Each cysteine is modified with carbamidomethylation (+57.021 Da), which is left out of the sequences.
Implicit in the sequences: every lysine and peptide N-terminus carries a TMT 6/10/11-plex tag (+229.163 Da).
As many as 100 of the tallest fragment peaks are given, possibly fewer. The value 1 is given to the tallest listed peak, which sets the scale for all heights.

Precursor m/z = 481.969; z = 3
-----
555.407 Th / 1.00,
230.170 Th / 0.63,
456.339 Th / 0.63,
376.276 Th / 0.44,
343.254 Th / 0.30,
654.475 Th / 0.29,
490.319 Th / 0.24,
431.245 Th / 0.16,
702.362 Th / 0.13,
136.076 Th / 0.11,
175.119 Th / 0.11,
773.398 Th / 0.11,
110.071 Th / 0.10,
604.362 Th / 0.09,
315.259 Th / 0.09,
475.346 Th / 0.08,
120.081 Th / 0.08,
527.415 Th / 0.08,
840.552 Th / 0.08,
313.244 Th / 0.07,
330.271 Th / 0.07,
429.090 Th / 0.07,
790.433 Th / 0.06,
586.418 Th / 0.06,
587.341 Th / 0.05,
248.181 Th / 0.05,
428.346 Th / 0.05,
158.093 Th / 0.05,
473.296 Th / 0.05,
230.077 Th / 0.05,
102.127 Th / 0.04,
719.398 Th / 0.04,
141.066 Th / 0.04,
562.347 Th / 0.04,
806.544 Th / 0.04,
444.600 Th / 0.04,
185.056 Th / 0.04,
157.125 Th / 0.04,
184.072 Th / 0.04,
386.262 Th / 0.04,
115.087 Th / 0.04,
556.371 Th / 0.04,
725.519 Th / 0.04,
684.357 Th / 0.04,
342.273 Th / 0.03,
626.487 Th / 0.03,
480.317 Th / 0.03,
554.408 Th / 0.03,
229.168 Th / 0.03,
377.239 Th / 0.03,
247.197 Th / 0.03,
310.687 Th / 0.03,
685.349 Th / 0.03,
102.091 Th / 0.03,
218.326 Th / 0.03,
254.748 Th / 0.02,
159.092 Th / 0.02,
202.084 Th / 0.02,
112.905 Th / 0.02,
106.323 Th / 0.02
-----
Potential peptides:
1. ILVVADNNK (confidence 0.99)
Monoisotopic mass: 1442.8863 Da
Share of listed intensity explained: 68%
Bond coverage: 8 of 8
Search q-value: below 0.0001
From protein: Plastin 1 (Pls1, A0A0G2QC04)
Assigned peaks: 202.084 internal-DN-28; 230.077 internal-DN; 230.170 intact tag; 315.259 a1; 343.254 b1; 376.276 y1; 428.346 a2; 456.339 b2; 473.296 y2-17; 490.319 y2; 527.415 a3; 555.407 b3; 587.341 y3-17; 604.362 y3; 654.475 b4; 702.362 y4-17; 725.519 b5; 773.398 y5-17; 790.433 y5

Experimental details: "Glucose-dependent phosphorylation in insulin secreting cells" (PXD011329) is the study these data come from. The material is from Rattus norvegicus. Proteins were subjected to digestion with trypsin. MS/MS acquired on LTQ Orbitrap Elite.